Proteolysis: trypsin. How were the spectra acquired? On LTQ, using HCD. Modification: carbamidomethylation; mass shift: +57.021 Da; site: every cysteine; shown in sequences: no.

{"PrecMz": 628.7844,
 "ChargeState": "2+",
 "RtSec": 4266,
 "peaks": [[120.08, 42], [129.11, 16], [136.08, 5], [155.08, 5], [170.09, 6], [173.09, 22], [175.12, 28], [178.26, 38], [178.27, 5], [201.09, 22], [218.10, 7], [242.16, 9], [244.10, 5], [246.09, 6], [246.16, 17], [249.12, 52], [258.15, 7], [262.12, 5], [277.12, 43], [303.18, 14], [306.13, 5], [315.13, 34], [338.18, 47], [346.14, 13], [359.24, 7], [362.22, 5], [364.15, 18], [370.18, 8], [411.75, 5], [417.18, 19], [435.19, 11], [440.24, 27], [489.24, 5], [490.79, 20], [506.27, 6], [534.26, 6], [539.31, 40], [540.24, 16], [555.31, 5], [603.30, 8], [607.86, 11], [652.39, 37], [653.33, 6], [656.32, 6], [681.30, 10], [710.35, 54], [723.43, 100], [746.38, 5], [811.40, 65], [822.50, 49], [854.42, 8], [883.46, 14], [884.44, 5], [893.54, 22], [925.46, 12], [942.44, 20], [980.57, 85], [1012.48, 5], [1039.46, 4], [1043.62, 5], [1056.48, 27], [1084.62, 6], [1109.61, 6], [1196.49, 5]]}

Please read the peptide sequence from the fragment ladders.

The precursor has m/z 628.7844 and charge 2+, which gives a neutral mass of 1255.554 Da.

y series, C-terminal end first, starting from the mass of water plus a proton (19.018):
y1 175.12: +156.10 = R
y2 338.18: +163.06 = Y
y4 540.24: +202.06 = maybe A + M, or D + S; order not shown
y5 653.33: +113.09 = L/I
y6 710.35: +57.02 = G
y7 811.40: +101.05 = T
y8 942.44: +131.04 = M
y9 1056.48: +114.04 = N
Beyond the last y ion, up to the whole peptide (MH+): 200.08 = maybe A + E; order not shown

b ladder as read from the N-terminus, with a proton (1.007) as the base:
b2 201.09: +200.08 = maybe A + E; order not shown
b3 315.13: +114.04 = N

From these steps alone: <gap 200.08>NMTGL<gap 202.06>YR. L = Leu or Ile.

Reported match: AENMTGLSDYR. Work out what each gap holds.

200.08 Da is AE, whose residues add up to 200.080.
202.06 Da is SD, whose residues add up to 202.059.
Peptide mass: 1255.550 Da (calculated).

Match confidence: very high
Fragment assignments:
175.12  y1
338.18  y2
540.24  y4
653.33  y5
710.35  y6
811.40  y7
942.44  y8
1056.48  y9
201.09  b2
315.13  b3
1039.46  y9-NH3
173.09  a2
258.15  internal GLS
136.08  imm(Y)